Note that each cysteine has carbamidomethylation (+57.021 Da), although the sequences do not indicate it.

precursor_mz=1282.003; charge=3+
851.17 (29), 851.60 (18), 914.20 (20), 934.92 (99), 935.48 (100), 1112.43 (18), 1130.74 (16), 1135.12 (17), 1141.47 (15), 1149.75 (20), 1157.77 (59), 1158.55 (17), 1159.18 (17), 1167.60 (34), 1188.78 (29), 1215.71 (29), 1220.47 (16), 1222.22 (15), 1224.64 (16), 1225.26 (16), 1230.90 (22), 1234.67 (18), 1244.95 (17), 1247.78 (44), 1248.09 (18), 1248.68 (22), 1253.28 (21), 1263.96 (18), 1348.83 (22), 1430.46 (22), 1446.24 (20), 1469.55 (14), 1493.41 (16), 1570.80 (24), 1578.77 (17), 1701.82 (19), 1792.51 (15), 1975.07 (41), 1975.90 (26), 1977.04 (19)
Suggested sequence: KGSITSIQAVYVPADDLTDPAPATTFAHLDATTVLSR at M+1, 35%
Observed mass: 3842.987 Da (M+1 peak)
Assigned peaks: y16^2 851.17 | y18^2 935.48 | b11-H2O 1130.74 | b12 1247.78 | y30^2 1578.77 | b19 1975.07 | b19 iso1 1975.90

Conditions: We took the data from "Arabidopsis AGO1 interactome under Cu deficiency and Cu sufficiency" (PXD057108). The sample analysed here came from Arabidopsis thaliana. Sample conditions: strain: Col-0; material: seedlings; time: 12 days growth; extract: Strep-Tactin affinity purification of TST-AGO1 complexes. Proteins were proteolysed with trypsin. Note that the data were acquired on Orbitrap Fusion with CID fragmentation. MS2 resolution: low (0.5 m/z tolerance).